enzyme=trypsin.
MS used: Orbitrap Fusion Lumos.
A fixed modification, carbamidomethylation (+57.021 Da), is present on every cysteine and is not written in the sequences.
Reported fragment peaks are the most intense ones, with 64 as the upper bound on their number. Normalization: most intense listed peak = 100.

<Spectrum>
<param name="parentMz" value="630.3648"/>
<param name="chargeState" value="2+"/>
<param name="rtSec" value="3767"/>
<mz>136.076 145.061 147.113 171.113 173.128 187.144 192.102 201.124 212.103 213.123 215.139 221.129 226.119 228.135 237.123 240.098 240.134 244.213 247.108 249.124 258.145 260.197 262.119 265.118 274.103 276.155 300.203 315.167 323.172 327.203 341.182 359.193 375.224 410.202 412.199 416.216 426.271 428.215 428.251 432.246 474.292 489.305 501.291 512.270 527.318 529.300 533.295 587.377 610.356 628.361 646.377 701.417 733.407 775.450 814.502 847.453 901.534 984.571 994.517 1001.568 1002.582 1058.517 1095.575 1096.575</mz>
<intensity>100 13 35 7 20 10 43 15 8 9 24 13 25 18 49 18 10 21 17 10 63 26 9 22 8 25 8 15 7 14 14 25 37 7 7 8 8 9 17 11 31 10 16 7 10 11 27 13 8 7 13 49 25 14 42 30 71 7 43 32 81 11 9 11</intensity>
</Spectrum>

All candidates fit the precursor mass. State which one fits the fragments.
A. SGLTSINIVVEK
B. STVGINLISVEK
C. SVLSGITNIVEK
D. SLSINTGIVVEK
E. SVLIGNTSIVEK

Answer: A, SGLTSINIVVEK. How many b and y ions does each candidate match? 13 for A, 4 for B, 4 for C, 7 for D and 5 for E.

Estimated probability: 0.99
Fragment matches: 145.061 b2, 147.113 y1, 240.134 b3-H2O, 258.145 b3, 276.155 y2, 315.167 SIN internal, 327.203 NIV internal, 341.182 b4-H2O, 359.193 b4, 375.224 y3, 416.216 TSIN internal, 426.271 NIVV internal, 428.215 b5-H2O, 428.251 SINI internal, 474.292 y4, 587.377 y5, 701.417 y6, 814.502 y7, 901.534 y8, 984.571 b10, 1002.582 y9
Probably co-isolated: YTFNSITGDLK (2+, m/z 629.82): 260.197 y2, 265.118 b2, 432.246 y4, 533.295 y5, 646.377 y6, 733.407 y7, 847.453 y8, 994.517 y9